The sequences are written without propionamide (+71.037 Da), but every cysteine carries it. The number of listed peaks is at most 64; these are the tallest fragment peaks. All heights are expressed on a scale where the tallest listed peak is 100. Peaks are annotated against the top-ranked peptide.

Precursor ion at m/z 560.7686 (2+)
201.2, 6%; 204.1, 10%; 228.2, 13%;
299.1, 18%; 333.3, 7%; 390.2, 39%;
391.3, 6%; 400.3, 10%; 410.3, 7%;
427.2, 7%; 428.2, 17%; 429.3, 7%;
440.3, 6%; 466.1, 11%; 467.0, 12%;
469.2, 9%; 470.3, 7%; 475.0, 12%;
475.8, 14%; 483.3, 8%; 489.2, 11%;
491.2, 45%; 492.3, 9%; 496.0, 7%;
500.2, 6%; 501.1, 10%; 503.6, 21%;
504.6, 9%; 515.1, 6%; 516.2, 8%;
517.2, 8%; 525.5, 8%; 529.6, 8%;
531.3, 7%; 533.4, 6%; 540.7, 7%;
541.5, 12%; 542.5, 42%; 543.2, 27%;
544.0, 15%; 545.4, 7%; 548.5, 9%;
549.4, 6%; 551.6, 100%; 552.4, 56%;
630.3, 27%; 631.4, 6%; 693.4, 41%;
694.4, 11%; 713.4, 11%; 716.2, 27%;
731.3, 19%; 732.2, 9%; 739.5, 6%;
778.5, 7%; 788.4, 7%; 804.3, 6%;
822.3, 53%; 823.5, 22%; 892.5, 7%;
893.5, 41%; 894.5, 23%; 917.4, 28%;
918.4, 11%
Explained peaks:
204.1	y2
333.3	y3
390.2	y4
491.2	y5
693.4	y7
822.3	y8
893.5	y9
228.2	b3
299.1	b4
428.2	b5
630.3	b7
731.3	b8
788.4	b9
917.4	b10
804.3	y8-H2O
410.3	b5-H2O
531.3	a6
551.6	p-H2O++
391.3	y4 13C
492.3	y5 13C
631.4	b7 13C
694.4	y7 13C
732.2	b8 13C
823.5	y8 13C
894.5	y9 13C
918.4	b10 13C
Best candidate: GGIAEMATGEGK
Confidence: 99%
PTMs: none
Precursor mass error: -0.3 ppm
Matched intensity: 56%
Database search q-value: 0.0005
Precursor neutral mass: 1119.523 Da
Order not shown by the fragments: G1-I3, M6-A7, G11-K12

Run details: Experimental condition: run type: fraction series; organism: Methanosaeta and Candidatus Velamenicoccus archaeovorus (enrichment culture); material: cells; medium: methanogenic medium with limonene as carbon source; fraction: gel slice 01. The peptides come from proteins digested with trypsin. Instrument used: LTQ Orbitrap Velos. Fragmentation used: CID. Fragment tolerance: 0.5 m/z.